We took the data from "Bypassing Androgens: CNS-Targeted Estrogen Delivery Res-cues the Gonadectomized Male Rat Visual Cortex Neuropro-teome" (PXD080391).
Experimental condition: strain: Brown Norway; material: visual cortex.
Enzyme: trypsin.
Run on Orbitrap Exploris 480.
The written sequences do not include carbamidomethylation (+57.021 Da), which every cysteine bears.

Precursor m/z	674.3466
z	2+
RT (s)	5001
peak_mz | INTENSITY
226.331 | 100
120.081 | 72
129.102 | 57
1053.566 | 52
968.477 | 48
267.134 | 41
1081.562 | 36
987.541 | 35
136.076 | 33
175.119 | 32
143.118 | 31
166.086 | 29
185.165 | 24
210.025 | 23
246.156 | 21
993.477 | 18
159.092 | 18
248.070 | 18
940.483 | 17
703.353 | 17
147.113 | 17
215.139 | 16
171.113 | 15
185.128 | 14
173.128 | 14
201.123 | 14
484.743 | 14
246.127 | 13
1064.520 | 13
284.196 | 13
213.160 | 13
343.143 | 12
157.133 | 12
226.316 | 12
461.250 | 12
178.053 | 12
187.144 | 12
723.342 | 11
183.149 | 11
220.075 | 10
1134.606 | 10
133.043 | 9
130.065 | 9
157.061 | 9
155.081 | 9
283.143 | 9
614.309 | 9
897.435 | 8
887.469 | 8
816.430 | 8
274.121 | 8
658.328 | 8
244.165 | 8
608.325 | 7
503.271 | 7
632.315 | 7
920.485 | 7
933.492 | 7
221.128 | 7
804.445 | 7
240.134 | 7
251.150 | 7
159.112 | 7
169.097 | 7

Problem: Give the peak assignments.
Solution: 166.086 -> y1, 267.134 -> y2, 987.541 -> y8, 248.070 -> b2, 614.309 -> b5, 897.435 -> b7, 968.477 -> b8, 484.743 -> b8^2, 1081.562 -> b9, 343.143 -> b3-H2O, 133.043 -> a1, 220.075 -> a2, 940.483 -> a8, 1053.566 -> a9, 120.081 -> Imm-F, 159.092 -> Imm-W

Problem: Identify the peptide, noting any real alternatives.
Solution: CSLPRPWALTF, probability 99%